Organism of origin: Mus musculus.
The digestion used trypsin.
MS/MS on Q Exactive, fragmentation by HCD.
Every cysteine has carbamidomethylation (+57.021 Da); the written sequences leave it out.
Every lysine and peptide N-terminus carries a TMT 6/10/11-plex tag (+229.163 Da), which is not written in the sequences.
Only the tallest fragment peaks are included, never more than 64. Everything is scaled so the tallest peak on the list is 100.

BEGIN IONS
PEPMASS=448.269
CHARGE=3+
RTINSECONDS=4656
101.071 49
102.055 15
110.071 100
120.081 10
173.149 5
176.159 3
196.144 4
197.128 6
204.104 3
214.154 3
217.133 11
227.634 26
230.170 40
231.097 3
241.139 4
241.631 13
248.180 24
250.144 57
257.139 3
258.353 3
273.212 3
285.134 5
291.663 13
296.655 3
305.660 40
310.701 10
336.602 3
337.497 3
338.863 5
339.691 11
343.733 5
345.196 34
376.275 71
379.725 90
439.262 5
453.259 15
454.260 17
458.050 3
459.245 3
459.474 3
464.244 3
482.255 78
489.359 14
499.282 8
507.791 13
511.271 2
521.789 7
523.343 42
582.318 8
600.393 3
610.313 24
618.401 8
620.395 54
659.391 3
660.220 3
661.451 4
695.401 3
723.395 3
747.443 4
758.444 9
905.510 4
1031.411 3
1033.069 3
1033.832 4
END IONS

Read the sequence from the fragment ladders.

The precursor at m/z 448.269, charge 3+, has a neutral mass of 1341.785 Da.

From the C-terminus, the y series, with water plus one proton (19.018) as its origin:
y1 376.275: +357.257 = K(+229.16)
y2 523.343: +147.068 = F
y3 620.395: +97.052 = P
Last y ion to MH+: 722.40 = a stretch of undetermined residues

b series, reading in from the N-terminus, initial value a proton (1.007):
b1 345.196: +344.189 = D with the terminal +229.16
b2 482.255: +137.059 = H
b3 610.313: +128.058 = Q
b4 723.395: +113.082 = L/I
How far from the last b ion to MH+ minus water? 601.39 = a stretch of undetermined residues

Result: DHQLPFK, 1341.781 Da (calculated). The steps do not tell L from I, so the letters chosen there are not shown by the ladders.

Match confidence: 98%
Marked peaks: 101.07 (immonium Q), 110.07 (immonium H), 120.08 (immonium F), 230.17 (cleaved tag), 241.63 (b2²⁺), 296.66 (b3-H2O²⁺), 305.66 (b3²⁺), 310.70 (y3²⁺), 345.20 (b1), 376.28 (y1), 454.26 (a2), 464.24 (b2-H2O), 482.26 (b2), 523.34 (y2), 582.32 (a3), 610.31 (b3), 620.40 (y3), 695.40 (a4), 723.40 (b4)